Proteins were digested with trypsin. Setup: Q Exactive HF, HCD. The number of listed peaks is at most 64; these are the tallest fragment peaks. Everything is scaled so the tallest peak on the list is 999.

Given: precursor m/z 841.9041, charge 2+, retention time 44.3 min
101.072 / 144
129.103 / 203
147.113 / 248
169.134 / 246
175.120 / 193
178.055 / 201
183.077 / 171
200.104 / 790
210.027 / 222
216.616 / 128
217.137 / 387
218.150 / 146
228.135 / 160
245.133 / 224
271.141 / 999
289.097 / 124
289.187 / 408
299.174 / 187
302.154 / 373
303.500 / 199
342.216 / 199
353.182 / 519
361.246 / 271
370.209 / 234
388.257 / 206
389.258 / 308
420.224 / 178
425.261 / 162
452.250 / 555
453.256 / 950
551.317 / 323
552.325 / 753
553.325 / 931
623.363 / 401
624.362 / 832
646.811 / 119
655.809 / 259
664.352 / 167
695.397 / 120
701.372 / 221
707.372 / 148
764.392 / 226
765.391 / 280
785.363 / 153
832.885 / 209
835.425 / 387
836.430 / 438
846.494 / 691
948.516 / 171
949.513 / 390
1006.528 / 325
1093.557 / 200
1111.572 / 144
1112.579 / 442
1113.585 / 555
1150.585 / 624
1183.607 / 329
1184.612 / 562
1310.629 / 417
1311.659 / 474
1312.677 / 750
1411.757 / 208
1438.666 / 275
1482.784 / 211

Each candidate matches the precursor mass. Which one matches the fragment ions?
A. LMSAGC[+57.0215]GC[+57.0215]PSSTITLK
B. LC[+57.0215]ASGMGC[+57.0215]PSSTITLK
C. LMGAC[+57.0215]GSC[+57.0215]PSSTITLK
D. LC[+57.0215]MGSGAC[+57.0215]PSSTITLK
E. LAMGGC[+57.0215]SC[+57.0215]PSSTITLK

LMGAC[+57.0215]GSC[+57.0215]PSSTITLK (C). Number of matched b and y ions: 7 for A, 5 for B, 11 for C, 5 for D and 8 for E.

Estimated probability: 99%
Assigned peaks: 129.103 is y(1)-H2O; 147.113 is y(1); 217.137 is a(2); 245.133 is b(2); 289.097 is int. GAC[+57.0215]; 302.154 is b(3); 361.246 is y(3); 646.811 is y(12)-H2O^2+; 655.809 is y(12)^2+; 785.363 is y(15)^2+; 846.494 is y(8); 1006.528 is y(9); 1093.557 is y(10); 1150.585 is y(11); 1438.666 is y(14)